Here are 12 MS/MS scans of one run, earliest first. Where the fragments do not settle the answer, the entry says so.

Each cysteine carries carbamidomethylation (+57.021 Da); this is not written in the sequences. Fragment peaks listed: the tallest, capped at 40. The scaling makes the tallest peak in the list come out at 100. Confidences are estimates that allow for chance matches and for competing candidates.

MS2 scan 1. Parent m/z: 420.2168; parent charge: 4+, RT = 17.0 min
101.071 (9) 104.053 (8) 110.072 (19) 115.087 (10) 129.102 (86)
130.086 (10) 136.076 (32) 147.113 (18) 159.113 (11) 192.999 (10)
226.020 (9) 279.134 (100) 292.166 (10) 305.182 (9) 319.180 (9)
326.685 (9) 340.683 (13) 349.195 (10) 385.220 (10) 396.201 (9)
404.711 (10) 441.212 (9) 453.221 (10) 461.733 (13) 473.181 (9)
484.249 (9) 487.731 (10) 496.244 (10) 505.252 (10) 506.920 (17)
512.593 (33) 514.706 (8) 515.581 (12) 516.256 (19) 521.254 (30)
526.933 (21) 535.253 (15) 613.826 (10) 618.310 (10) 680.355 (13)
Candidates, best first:
1. KQQMLENQM[Oxidation]EVRK (85%)
Assigned peaks:
101.071	imm. Q
104.053	imm. M
129.102	y1-H2O
130.086	y1-NH3
147.113	y1
385.220	b3
516.256	b4

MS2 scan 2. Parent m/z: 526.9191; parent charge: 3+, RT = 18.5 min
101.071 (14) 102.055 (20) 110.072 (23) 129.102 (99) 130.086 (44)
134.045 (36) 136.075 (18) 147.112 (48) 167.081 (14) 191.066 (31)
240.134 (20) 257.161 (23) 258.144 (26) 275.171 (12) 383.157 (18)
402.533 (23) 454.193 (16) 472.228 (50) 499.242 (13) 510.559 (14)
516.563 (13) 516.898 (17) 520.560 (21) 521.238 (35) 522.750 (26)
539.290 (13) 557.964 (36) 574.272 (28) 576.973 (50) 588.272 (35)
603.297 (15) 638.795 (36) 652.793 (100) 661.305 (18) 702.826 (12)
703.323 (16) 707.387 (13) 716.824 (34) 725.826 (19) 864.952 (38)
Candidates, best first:
1. RSRWNQDTMEQK (90%)
Assigned peaks:
101.071	imm. Q
102.055	imm. E
129.102	y1-H2O
130.086	y1-NH3
147.112	y1
257.161	y2-H2O
258.144	y2-NH3
275.171	y2
472.228	b7²⁺
521.238	prec-NH3³⁺
522.750	b8²⁺
588.272	b9²⁺
652.793	b10²⁺
702.826	y11-H2O²⁺
703.323	y11-H2O²⁺+i
716.824	b11²⁺

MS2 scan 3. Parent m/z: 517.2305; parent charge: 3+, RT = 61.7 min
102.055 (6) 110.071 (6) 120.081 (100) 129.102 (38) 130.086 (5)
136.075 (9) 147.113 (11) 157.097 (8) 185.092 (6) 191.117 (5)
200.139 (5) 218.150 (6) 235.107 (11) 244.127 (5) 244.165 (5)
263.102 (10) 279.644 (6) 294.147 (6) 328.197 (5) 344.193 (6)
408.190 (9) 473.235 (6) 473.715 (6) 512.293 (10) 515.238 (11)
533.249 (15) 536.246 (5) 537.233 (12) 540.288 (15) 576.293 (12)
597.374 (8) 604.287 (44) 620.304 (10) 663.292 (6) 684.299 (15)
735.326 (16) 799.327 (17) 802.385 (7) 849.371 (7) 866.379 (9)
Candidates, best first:
1. RM[Oxidation]AGTAFDFENM[Oxidation]K (99%)
Assigned peaks:
102.055	imm. E
120.081	imm. F
129.102	y1-H2O
130.086	y1-NH3
147.113	y1
235.107	internal FD-CO
263.102	internal FD
294.147	y2
344.193	y3-CH4SO
408.190	y3
473.235	y4-CH4SO
515.238	b5-H2O
533.249	b5
537.233	y4
540.288	b6-CH4SO
576.293	a6
604.287	b6
620.304	y5-CH4SO
684.299	y5
735.326	y6-CH4SO
799.327	y6
802.385	b8-CH4SO
866.379	b8

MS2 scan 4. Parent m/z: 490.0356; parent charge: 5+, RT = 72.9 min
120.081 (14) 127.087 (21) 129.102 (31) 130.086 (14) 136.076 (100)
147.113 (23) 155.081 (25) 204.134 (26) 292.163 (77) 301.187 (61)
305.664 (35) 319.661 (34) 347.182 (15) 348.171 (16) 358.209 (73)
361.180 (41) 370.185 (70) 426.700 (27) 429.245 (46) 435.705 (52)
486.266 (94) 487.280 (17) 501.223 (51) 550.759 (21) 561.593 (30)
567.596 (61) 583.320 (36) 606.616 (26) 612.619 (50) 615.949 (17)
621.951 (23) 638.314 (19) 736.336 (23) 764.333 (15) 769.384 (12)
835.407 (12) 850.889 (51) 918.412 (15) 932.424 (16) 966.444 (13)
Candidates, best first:
1. RSAWHTMMVSQGRDGYPGAGPGK (99%)
Assigned peaks:
127.087	internal PG-CO
129.102	y1-H2O
130.086	y1-NH3
136.076	imm. Y
147.113	y1
155.081	internal PG
204.134	y2
292.163	y7²⁺
301.187	y3
319.661	b5²⁺
358.209	y4
361.180	b6-H2O²⁺
370.185	b6²⁺
426.700	b7-H2O²⁺
429.245	y5
435.705	b7²⁺
486.266	y6
501.223	b8²⁺
550.759	b9²⁺
567.596	b15³⁺
583.320	y7
621.951	b16³⁺
638.314	b5
850.889	b15²⁺
932.424	b16²⁺

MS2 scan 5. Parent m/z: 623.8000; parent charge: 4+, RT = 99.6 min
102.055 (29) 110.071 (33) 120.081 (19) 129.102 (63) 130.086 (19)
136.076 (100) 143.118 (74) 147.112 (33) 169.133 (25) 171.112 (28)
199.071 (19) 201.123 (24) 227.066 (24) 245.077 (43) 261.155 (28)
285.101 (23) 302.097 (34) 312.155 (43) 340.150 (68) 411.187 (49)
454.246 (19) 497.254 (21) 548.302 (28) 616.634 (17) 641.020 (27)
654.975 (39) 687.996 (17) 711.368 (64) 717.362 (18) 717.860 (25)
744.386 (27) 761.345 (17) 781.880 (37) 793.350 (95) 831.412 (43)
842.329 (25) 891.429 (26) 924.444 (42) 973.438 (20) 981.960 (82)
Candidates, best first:
1. HM[Oxidation]LVDDDYTRPPEPVYSTVNK (90%)
Assigned peaks:
102.055	imm. E
110.071	imm. H
129.102	y1-H2O
130.086	y1-NH3
136.076	imm. Y
147.112	y1
261.155	y2
285.101	b2
454.246	y8²⁺
497.254	b4
548.302	y5
711.368	y6
744.386	y13²⁺
793.350	b13²⁺
842.329	b7

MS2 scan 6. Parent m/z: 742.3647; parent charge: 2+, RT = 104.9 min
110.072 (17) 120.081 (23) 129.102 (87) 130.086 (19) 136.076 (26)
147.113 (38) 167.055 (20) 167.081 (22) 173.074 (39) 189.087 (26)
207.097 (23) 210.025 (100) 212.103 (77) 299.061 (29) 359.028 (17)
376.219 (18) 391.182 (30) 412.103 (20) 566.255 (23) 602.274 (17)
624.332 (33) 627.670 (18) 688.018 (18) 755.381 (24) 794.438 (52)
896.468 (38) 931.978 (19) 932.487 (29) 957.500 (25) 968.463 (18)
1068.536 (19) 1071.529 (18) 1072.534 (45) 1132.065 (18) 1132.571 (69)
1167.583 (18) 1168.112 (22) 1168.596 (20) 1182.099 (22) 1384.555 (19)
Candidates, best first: unidentified

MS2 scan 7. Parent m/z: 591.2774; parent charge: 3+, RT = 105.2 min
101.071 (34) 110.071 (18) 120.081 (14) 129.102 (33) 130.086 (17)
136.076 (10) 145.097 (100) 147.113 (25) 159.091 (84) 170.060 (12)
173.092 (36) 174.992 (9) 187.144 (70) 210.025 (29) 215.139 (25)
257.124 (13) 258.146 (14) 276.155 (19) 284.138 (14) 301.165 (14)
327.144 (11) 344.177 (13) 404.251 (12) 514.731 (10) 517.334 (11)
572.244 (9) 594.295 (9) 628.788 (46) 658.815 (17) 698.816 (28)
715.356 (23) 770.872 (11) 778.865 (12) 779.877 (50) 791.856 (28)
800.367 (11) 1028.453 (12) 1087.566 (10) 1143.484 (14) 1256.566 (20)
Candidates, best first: not identified

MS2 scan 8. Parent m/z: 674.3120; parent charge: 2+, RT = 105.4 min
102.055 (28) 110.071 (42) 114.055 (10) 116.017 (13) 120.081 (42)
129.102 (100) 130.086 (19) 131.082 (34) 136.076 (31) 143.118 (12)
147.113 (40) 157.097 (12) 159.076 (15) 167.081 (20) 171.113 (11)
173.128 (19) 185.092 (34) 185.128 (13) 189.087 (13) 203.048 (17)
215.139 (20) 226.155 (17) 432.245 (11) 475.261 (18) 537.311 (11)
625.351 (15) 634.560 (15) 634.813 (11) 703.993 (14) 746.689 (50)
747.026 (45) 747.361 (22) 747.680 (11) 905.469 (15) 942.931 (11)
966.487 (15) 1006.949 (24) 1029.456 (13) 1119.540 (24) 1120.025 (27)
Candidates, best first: no peptide assigned

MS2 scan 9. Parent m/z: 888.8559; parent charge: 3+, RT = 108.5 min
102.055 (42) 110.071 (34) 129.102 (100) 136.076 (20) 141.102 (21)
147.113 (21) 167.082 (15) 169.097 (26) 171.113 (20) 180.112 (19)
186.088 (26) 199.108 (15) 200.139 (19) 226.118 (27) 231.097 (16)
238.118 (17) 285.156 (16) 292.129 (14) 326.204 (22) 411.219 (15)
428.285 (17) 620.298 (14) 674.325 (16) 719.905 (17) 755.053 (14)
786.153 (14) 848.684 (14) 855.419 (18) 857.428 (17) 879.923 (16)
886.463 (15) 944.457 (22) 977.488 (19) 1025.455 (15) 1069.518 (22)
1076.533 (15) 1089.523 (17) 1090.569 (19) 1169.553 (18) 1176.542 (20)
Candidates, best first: no reliable match

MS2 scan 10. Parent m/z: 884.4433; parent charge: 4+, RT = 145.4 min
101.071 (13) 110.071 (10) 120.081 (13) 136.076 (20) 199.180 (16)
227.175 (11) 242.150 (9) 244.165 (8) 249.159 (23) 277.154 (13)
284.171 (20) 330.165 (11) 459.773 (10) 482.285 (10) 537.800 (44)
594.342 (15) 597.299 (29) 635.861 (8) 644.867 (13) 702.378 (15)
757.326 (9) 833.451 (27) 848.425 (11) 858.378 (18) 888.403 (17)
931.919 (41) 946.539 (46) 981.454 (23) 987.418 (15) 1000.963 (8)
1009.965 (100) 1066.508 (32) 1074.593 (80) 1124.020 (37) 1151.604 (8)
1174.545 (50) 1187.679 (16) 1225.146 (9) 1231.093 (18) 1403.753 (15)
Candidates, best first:
1. LLFRSDTLQITDLGVSGAREEFVETCPSEHK (99%)
Assigned peaks:
101.071	imm. Q
110.071	imm. H
120.081	imm. F
199.180	a2
227.175	b2
242.150	internal LQ
284.171	y2
330.165	internal DTL
537.800	b9²⁺
594.342	b10²⁺
597.299	y5
635.861	b11-H2O²⁺
644.867	b11²⁺
702.378	b12²⁺
757.326	y6
833.451	b7
858.378	y7
888.403	y15²⁺
931.919	y16²⁺
946.539	b8
981.454	y17²⁺
987.418	y8
1000.963	y18-H2O²⁺
1009.965	y18²⁺
1066.508	y19²⁺
1074.593	b9
1124.020	y20²⁺
1151.604	b21²⁺
1174.545	y21²⁺
1187.679	b10
1225.146	b22²⁺
1231.093	y22²⁺
1403.753	b12

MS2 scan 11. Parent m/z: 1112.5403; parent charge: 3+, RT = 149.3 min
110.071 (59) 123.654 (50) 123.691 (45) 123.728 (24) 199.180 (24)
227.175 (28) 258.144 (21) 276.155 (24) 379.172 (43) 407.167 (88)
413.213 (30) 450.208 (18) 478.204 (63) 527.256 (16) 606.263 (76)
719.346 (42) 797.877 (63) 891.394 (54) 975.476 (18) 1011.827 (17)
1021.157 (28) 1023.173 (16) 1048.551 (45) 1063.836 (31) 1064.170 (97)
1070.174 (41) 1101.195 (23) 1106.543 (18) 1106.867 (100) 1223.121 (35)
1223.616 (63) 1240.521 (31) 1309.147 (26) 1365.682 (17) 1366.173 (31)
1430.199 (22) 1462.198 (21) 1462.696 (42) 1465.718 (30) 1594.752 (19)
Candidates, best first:
1. [Gln->pyro-Glu]-QASHAQLGDAYDQEIRELRATLEMVNHEK (90%)
Assigned peaks:
110.071	imm. H
258.144	y2-H2O
276.155	y2
379.172	a4
407.167	b4
413.213	y3
450.208	a5
478.204	b5
527.256	y4
606.263	b6
719.346	b7
891.394	b9
1048.551	y17²⁺
1106.543	prec-H2O³⁺
1106.867	prec-NH3³⁺
1223.121	y20²⁺
1223.616	y20²⁺+i
1240.521	b12
1309.147	y22²⁺
1365.682	y23²⁺
1366.173	y23²⁺+i
1462.198	b26²⁺
1462.696	b26²⁺+i

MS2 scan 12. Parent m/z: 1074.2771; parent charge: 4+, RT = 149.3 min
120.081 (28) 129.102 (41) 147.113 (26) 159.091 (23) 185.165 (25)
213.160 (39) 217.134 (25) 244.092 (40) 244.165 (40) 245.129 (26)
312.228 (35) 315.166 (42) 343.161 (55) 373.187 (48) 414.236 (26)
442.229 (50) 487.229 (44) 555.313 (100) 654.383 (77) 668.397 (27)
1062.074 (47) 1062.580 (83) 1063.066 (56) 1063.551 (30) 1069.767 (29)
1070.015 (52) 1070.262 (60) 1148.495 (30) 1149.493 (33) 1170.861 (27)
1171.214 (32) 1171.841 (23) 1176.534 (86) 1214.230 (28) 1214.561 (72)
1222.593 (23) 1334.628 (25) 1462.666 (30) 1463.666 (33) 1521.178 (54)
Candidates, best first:
1. AGDVVLVIPFQNPEEQDEGWLMGVKESDWNQHKELEK (60%)
Assigned peaks:
120.081	imm. F
129.102	y1-H2O
147.113	y1
159.091	imm. W
185.165	internal VL-CO
213.160	internal VL
217.134	internal PF-CO
244.092	b3
245.129	internal PF
312.228	internal VVL
315.166	a4
343.161	b4
373.187	internal PFQ
414.236	a5
442.229	b5
487.229	internal PFQN
555.313	b6
654.383	b7
1069.767	prec-H2O⁴⁺
1070.015	prec-NH3⁴⁺
1070.262	prec-NH3⁴⁺+i
1176.534	y29³⁺
1214.230	y30³⁺
1214.561	y30³⁺+i
1334.628	y22-H2O²⁺
1463.666	y24-H2O²⁺

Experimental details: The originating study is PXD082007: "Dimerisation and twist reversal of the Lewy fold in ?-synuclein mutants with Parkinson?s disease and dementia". Sample source (organism): Homo sapiens. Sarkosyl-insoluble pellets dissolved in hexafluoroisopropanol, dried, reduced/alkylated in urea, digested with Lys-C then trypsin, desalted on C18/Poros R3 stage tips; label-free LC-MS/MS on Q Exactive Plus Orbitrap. The peptides come from proteins digested with trypsin. Fragmentation type: HCD.